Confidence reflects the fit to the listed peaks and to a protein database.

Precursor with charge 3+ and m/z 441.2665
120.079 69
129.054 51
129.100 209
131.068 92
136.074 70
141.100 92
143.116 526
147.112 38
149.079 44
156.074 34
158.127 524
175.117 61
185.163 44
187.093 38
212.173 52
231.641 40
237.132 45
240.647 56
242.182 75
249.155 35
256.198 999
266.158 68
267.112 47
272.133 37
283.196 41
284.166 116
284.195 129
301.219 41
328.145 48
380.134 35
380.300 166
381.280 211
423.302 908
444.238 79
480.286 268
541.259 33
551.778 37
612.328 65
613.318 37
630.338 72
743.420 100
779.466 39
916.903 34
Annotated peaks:
480.286 y4
129.100 y1-H2O
284.166 y2
743.420 b7
444.238 b4
630.338 b6
266.158 y2-H2O
612.328 b6-H2O
240.647 y4++
328.145 b3-NH3
779.466 y7
147.112 y1
613.318 b6-NH3
Call: KTDVVSLVPVHK
Estimated probability: 90%
PTMs: none
Molecular formula: C60H104N16O17
Error: +0.9 ppm
Share of listed intensity explained: 21%
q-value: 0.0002
Order taken from the database: K1-V4, P9-V10

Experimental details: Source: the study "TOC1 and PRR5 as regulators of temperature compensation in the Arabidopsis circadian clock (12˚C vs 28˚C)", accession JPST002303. Species of origin: Arabidopsis thaliana. The peptides come from proteins digested with trypsin. MS2 spectra: HCD, acquired on Orbitrap Exploris 480.